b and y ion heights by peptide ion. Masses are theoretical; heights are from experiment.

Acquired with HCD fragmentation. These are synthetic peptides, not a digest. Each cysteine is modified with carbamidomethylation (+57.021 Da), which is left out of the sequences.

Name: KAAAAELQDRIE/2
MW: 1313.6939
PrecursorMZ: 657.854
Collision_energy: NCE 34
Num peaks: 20
148.060 36 y1
200.139 27 b2
261.145 11 y2
271.176 25 b3
342.214 27 b4
413.251 14 b5
417.246 50 y3
527.786 23 b10++
532.273 18 y4
542.293 9 b6
584.328 9 b11++
655.377 9 b7
660.331 30 y5
773.415 57 y6
898.463 7 b9
902.458 43 y7
973.495 80 y8
1044.532 61 y9
1115.569 100 y10
1186.606 82 y11

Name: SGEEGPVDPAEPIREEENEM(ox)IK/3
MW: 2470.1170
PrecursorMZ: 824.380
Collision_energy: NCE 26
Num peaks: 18
145.061 8 b2
260.197 1 y2
274.103 20 b3
403.146 12 b4
407.232 2 y3
460.167 9 b5
650.318 2 y5
656.289 4 b7
702.345 14 y11++
766.867 3 y12++
771.316 6 b8
802.385 4 y13++
850.912 100 y14++
908.425 35 y15++
957.959 6 y16++
1006.486 58 y17++
1034.996 59 y18++
1099.518 14 y19++

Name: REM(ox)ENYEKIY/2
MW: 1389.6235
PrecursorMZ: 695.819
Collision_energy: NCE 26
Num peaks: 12
182.081 1 y1
295.165 10 y2
420.171 2 b6++
423.260 6 y3
484.693 2 b7++
548.740 7 b8++
562.229 2 b4
605.282 100 b9++
676.272 6 b5
839.335 14 b6
968.378 56 b7
1096.473 21 b8